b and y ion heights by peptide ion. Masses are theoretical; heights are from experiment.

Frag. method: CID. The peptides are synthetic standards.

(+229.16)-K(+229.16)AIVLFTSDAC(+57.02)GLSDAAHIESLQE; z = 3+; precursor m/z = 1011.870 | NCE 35
294.218 / 2 [b1^2]; 386.278 / 2 [b3^2]; 389.203 / 3 [y3]; 435.812 / 17 [b4^2];
476.235 / 2 [y4]; 492.355 / 17 [b5^2]; 565.889 / 24 [b6^2]; 587.428 / 10 [b1];
600.281 / 2 [y11^2]; 605.278 / 5 [y5]; 616.413 / 17 [b7^2]; 656.823 / 3 [y12^2];
658.465 / 7 [b2]; 659.929 / 8 [b8^2]; 685.333 / 5 [y13^2]; 717.442 / 63 [b9^2];
718.362 / 14 [y6]; 752.961 / 42 [b10^2]; 765.349 / 10 [y14^2]; 771.549 / 5 [b3];
800.867 / 8 [y15^2]; 832.976 / 27 [b11^2]; 855.421 / 17 [y7]; 858.381 / 8 [y16^2];
861.487 / 20 [b12^2]; 870.618 / 17 [b4]; 901.897 / 19 [y17^2]; 918.029 / 100 [b13^2];
926.458 / 80 [y8]; 952.421 / 17 [y18^2]; 961.545 / 34 [b14^2]; 983.702 / 19 [b5];
997.495 / 12 [y9]; 1019.058 / 15 [b15^2]; 1025.955 / 2 [y19^2]; 1054.577 / 15 [b16^2];
1082.497 / 3 [y20^2]; 1090.095 / 44 [b17^2]; 1112.522 / 12 [y10]; 1130.770 / 8 [b6];
1132.031 / 5 [y21^2]; 1158.625 / 32 [b18^2]; 1188.573 / 7 [y22^2]; 1199.554 / 32 [y11];
1215.167 / 15 [b19^2]; 1224.092 / 3 [y23^2]; 1231.818 / 2 [b7]; 1279.688 / 66 [b20^2];
1312.638 / 5 [y12]; 1318.850 / 3 [b8]; 1323.204 / 25 [b21^2]; 1369.659 / 14 [y13];
1379.746 / 64 [b22^2]; 1433.877 / 5 [b9]; 1443.775 / 3 [b23^2]; 1504.914 / 3 [b10];
1529.690 / 5 [y14]; 1600.727 / 8 [y15]; 1715.754 / 2 [y16]; 1802.786 / 2 [y17]

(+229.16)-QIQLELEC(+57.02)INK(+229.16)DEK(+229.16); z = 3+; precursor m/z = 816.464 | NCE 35
358.229 / 39 [b1]; 376.276 / 25 [y1]; 471.313 / 25 [b2]; 489.305 / 12 [y4^2];
505.318 / 93 [y2]; 546.327 / 16 [y5^2]; 599.371 / 35 [b3]; 602.869 / 12 [y6^2];
620.345 / 21 [y3]; 682.884 / 61 [y7^2]; 712.456 / 24 [b4]; 747.405 / 17 [y8^2];
803.947 / 39 [y9^2]; 841.498 / 41 [b5]; 868.469 / 16 [y10^2]; 914.524 / 13 [b11^2];
925.011 / 41 [y11^2]; 954.582 / 16 [b6]; 972.037 / 100 [b12^2]; 977.603 / 7 [y4];
989.040 / 23 [y12^2]; 1036.559 / 47 [b13^2]; 1045.582 / 64 [y13^2]; 1083.625 / 31 [b7];
1091.646 / 17 [y5]; 1204.730 / 5 [y6]; 1243.655 / 8 [b8]; 1356.740 / 5 [b9];
1364.761 / 8 [y7]; 1470.782 / 4 [b10]; 1493.803 / 5 [y8]; 1606.887 / 3 [y9];
1735.930 / 1 [y10]

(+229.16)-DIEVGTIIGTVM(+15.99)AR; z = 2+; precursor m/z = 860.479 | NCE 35
345.197 / 50 [b1]; 393.191 / 1 [y3]; 458.281 / 28 [b2]; 492.260 / 2 [y4];
587.324 / 100 [b3]; 593.308 / 3 [y5]; 650.329 / 16 [y6]; 686.392 / 49 [b4];
743.414 / 18 [b5]; 763.413 / 25 [y7]; 844.461 / 16 [b6]; 876.497 / 9 [y8];
957.545 / 38 [b7]; 977.545 / 9 [y9]; 1034.566 / 39 [y10]; 1070.630 / 64 [b8];
1127.651 / 9 [b9]; 1133.635 / 30 [y11]; 1228.699 / 8 [b10]; 1262.677 / 18 [y12];
1327.767 / 4 [b11]; 1375.761 / 14 [y13]; 1474.802 / 2 [b12]; 1545.840 / 4 [b13]

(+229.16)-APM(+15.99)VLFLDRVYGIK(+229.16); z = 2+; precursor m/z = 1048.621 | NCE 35
376.276 / 1 [y1]; 964.614 / 5 [y6]; 1017.600 / 100 [b7]; 1132.627 / 2 [b8]

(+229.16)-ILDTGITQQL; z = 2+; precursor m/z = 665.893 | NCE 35
260.160 / 14 [y2]; 343.254 / 10 [b1]; 388.219 / 6 [y3]; 456.338 / 12 [b2];
489.267 / 28 [y4]; 571.365 / 18 [b3]; 602.351 / 5 [y5]; 659.372 / 9 [y6];
672.413 / 13 [b4]; 729.434 / 9 [b5]; 760.420 / 5 [y7]; 842.518 / 100 [b6];
875.447 / 10 [y8]; 943.566 / 35 [b7]; 988.531 / 12 [y9]; 1071.625 / 40 [b8]

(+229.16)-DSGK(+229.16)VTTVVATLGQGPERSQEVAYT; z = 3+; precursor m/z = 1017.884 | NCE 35
574.340 / 6 [b7^2]; 623.874 / 12 [b8^2]; 673.408 / 44 [b9^2]; 708.927 / 50 [b10^2];
759.451 / 44 [b11^2]; 815.993 / 19 [b12^2]; 818.402 / 6 [y15^2]; 844.503 / 37 [b13^2];
908.533 / 69 [b14^2]; 937.043 / 44 [b15^2]; 1050.091 / 12 [b17^2]; 1128.142 / 31 [b18^2];
1171.658 / 12 [b19^2]; 1179.564 / 12 [y10]; 1235.687 / 37 [b20^2]; 1236.585 / 37 [y11];
1300.208 / 69 [b21^2]; 1349.742 / 75 [b22^2]; 1354.227 / 12 [y24^2]; 1385.261 / 100 [b23^2];
1421.666 / 25 [y13]

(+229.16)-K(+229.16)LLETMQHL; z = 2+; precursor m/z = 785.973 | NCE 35
269.161 / 15 [y2]; 315.157 / 3 [y5^2]; 379.679 / 7 [y6^2]; 397.219 / 13 [y3];
471.823 / 7 [b4^2]; 522.347 / 9 [b5^2]; 528.260 / 7 [y4]; 587.428 / 25 [b1];
587.867 / 6 [b6^2]; 629.308 / 19 [y5]; 651.896 / 88 [b7^2]; 700.512 / 15 [b2];
720.426 / 100 [b8^2]; 758.350 / 16 [y6]; 813.596 / 7 [b3]; 871.434 / 3 [y7];
942.639 / 24 [b4]; 984.518 / 6 [y8]; 1043.687 / 10 [b5]; 1174.727 / 19 [b6];
1302.786 / 72 [b7]

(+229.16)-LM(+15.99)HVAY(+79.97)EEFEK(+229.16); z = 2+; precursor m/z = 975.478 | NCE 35
343.254 / 20 [b1]; 376.276 / 55 [y1]; 399.231 / 1 [b5^2]; 490.290 / 23 [b2];
505.318 / 22 [y2]; 612.773 / 1 [y7^2]; 627.349 / 25 [b3]; 652.387 / 44 [y3];
662.307 / 40 [y8^2]; 723.322 / 1 [b9^2]; 726.417 / 46 [b4]; 730.837 / 5 [y9^2];
781.429 / 26 [y4]; 787.844 / 3 [b10^2]; 797.454 / 17 [b5]; 804.354 / 11 [y10^2];
910.472 / 23 [y5]; 1040.484 / 7 [b6]; 1153.502 / 22 [y6]; 1169.526 / 14 [b7];
1224.539 / 100 [y7]; 1298.569 / 21 [b8]; 1323.607 / 42 [y8]; 1445.637 / 14 [b9];
1460.666 / 38 [y9]; 1574.680 / 35 [b10]; 1607.701 / 11 [y10]

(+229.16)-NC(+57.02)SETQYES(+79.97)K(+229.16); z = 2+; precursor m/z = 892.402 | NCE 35
344.213 / 7 [b1]; 376.276 / 37 [y1]; 504.244 / 10 [b2]; 543.274 / 13 [y2];
591.276 / 7 [b3]; 672.317 / 4 [y3]; 720.318 / 39 [b4]; 821.366 / 26 [b5];
835.380 / 100 [y4]; 949.425 / 27 [b6]; 1064.486 / 18 [y6]; 1112.488 / 21 [b7];
1193.529 / 1 [y7]; 1241.531 / 34 [b8]; 1280.561 / 4 [y8]; 1408.529 / 1 [b9];
1440.592 / 3 [y9]

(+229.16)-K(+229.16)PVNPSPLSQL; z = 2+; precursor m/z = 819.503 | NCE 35
347.193 / 5 [y3]; 460.277 / 1 [y4]; 497.826 / 7 [b5^2]; 541.342 / 58 [b6^2];
557.329 / 54 [y5]; 587.428 / 100 [b1]; 589.869 / 7 [b7^2]; 644.361 / 3 [y6];
646.411 / 64 [b8^2]; 684.481 / 1 [b2]; 689.927 / 57 [b9^2]; 741.414 / 40 [y7];
753.956 / 69 [b10^2]; 783.549 / 31 [b3]; 855.457 / 14 [y8]; 897.592 / 78 [b4];
994.645 / 4 [b5]; 1051.578 / 50 [y10]; 1081.677 / 87 [b6]; 1291.814 / 10 [b8];
1378.846 / 8 [b9]